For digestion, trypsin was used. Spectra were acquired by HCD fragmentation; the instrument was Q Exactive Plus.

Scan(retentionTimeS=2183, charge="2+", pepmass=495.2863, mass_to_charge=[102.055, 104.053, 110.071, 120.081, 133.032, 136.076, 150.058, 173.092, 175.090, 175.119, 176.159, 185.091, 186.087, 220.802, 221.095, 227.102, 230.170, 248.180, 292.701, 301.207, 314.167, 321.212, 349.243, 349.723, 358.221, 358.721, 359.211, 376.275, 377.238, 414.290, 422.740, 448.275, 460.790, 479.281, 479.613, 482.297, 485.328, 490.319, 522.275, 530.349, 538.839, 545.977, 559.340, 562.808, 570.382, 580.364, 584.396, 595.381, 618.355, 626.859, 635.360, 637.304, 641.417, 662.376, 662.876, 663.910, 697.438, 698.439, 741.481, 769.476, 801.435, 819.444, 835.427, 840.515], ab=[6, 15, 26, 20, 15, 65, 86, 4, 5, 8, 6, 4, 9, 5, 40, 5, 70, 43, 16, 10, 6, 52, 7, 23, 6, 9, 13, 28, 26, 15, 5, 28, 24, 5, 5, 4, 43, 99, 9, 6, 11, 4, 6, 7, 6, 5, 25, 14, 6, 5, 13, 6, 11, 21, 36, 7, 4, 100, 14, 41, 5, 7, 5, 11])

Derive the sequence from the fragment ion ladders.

With a charge of 2+, the precursor at m/z 495.2863 amounts to 988.558 Da as a neutral molecule.

Stepping through the b ions from the N-terminus, beginning from a proton (1.007):
b1 301.207: +300.200 = A with the terminal +229.16
b2 414.290: +113.083 = L/I
b3 485.328: +71.038 = A
b4 584.396: +99.068 = V
b5 641.417: +57.021 = G
b6 698.439: +57.022 = G
b7 769.476: +71.037 = A
b8 840.515: +71.039 = A
Delta mass, final b ion to full peptide (MH+ minus water): 131.04 = M

It matches [TMT6plex]-ALAVGGAAM, which is 988.558 Da by calculation. The steps do not tell L from I, so the letters chosen there are not shown by the ladders.

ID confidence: confident, 99%
Matched peaks: 150.058 (y1+) | 221.095 (y2+) | 301.207 (b1+) | 414.290 (b2+) | 485.328 (b3+) | 584.396 (b4+) | 641.417 (b5+) | 698.439 (b6+) | 769.476 (b7+) | 840.515 (b8+) | 741.481 (a7+) | 186.087 (GGA internal) | 104.053 (M immonium) | 230.170 (whole tag)